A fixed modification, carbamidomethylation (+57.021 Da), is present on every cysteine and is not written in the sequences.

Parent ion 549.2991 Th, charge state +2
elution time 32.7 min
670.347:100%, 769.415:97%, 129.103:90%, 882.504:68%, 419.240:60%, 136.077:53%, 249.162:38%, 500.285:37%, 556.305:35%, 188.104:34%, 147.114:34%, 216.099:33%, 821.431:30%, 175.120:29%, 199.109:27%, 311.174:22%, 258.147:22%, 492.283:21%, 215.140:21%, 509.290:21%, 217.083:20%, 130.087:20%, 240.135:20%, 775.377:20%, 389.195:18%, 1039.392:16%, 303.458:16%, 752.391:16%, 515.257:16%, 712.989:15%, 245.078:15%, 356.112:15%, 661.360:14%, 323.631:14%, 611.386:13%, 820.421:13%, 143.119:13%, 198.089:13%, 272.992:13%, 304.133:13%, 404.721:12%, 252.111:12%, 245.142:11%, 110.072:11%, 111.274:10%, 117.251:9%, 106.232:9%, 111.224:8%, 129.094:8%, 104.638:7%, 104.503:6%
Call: NTLVNHPFR
Match probability: 99%
Also possible: n/a
Monoisotopic mass: 1096.5778 Da
Precursor mass error: +5.3 ppm
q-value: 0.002
Observed mass: 1096.584 Da
Labelled peaks: 175.120 = y1 +R; 419.240 = y3 +PF; 556.305 = y4 +H; 670.347 = y5 +N; 769.415 = y6 +V; 882.504 = y7 +L; 492.283 = y8++ +T; 216.099 = b2 +NT; 752.391 = y6-NH3; 198.089 = b2-H2O; 311.174 = b3-H2O; 188.104 = a2; 215.140 = int TL; 252.111 = int NH; 110.072 = H immonium

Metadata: Proteolysis was carried out with trypsin. Fragment spectra were generated by HCD and measured on Orbitrap Fusion Lumos.